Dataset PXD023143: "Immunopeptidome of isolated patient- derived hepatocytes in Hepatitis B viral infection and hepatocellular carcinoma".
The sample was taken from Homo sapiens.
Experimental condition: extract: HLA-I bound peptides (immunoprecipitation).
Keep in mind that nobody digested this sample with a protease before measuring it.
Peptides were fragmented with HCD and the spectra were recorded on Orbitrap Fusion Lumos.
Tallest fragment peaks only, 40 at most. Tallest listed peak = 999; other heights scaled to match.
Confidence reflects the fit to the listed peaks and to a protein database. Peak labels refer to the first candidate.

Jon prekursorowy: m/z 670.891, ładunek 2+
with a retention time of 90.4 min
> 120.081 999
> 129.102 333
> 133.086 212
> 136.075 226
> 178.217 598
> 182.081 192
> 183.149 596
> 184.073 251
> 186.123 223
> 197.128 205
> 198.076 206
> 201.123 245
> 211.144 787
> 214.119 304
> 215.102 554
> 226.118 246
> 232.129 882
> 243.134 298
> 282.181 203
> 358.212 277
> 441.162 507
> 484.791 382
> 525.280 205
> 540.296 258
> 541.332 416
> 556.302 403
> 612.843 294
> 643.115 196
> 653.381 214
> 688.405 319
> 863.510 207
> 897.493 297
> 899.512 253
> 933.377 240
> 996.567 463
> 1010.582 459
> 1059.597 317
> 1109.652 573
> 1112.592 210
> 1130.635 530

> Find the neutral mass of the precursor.
A neutral mass of 1339.767 Da follows from (m/z − 1.00728) × 2.

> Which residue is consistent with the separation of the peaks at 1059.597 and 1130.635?
Between the peaks lies a gap of 71.038, matching alanine (A), for which the residue mass is 71.037.

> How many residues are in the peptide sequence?
The peptide is 12 residues long.

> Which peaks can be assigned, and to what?
232.129 y2 +NV; 688.405 y6; 1059.597 y9 +GWK; 1130.635 y10 +A; 211.144 b2 +LP; 282.181 b3 +A; 525.280 b5 +GW; 653.381 b6 +K; 863.510 b8 +PL; 1010.582 b9 +F; 1109.652 b10 +V; 214.119 y2-H2O; 215.102 y2-NH3; 183.149 a2; 226.118 internal-PAG; 358.212 internal-PLF; 540.296 internal-PAGWK; 120.081 Imm-F

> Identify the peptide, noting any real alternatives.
{"LPAGWKPLFVNV": "99%"}

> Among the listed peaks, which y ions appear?
y2, y6, y9 and y10.

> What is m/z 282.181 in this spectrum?
The peak at m/z 282.181 is the ion b3, which here means the first 3 residues (LPA), charge 1+.